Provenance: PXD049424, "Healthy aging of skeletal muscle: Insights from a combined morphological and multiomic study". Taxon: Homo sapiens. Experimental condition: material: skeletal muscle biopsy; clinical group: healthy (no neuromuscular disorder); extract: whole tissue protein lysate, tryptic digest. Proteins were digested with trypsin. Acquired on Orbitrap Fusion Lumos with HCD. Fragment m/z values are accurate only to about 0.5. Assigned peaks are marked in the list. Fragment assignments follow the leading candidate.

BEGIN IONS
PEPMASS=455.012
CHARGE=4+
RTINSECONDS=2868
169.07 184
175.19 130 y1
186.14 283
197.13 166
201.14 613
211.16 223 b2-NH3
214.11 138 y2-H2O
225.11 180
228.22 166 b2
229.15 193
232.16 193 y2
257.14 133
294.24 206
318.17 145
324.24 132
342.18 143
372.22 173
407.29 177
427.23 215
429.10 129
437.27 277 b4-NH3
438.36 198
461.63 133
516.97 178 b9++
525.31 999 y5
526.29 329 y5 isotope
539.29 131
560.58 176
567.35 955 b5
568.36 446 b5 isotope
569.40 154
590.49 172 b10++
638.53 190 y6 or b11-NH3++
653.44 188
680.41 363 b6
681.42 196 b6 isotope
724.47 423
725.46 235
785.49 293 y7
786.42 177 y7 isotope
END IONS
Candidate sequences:
1. ARPELLQSHFIPT[Dehydrated]IGR: probable
Theoretical neutral mass: 1816.0108 Da; Species: Homo sapiens; Order not shown by the fragments: A1-R2, P3-L5, Q7-H9, P12-I14